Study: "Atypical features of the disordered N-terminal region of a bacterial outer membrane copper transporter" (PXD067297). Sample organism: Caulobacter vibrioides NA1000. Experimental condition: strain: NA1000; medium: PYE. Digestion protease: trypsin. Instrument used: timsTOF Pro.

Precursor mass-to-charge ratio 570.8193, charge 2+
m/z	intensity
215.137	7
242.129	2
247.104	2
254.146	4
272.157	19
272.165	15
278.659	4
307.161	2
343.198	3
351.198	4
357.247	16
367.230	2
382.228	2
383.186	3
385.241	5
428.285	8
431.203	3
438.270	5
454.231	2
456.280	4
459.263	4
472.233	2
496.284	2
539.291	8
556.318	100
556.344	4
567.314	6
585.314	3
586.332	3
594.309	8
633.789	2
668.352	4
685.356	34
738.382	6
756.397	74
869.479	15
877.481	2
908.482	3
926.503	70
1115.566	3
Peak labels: 459.263 -> y4, 556.318 -> y5, 278.659 -> y5(2+), 685.356 -> y6, 756.397 -> y7, 869.479 -> y8, 926.503 -> y9, 215.137 -> b2, 272.157 -> b3, 385.241 -> b4, 456.280 -> b5, 585.314 -> b6, 539.291 -> y5-NH3, 738.382 -> y7-H2O, 908.482 -> y9-H2O, 254.146 -> b3-H2O, 367.230 -> b4-H2O, 438.270 -> b5-H2O, 567.314 -> b6-H2O, 357.247 -> a4, 428.285 -> a5
Rank 1: TLGLAEPGLNR
Estimated confidence: 99%
Lower-ranked matches: none
Mods: none
Molecular formula: C49H85N15O16
Mass error: -5.1 ppm
Share of listed intensity explained: 85%
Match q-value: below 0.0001
Protein's organism: Caulobacter vibrioides
Observed mass: 1139.624 Da
Cleavage: one end was not made by the enzyme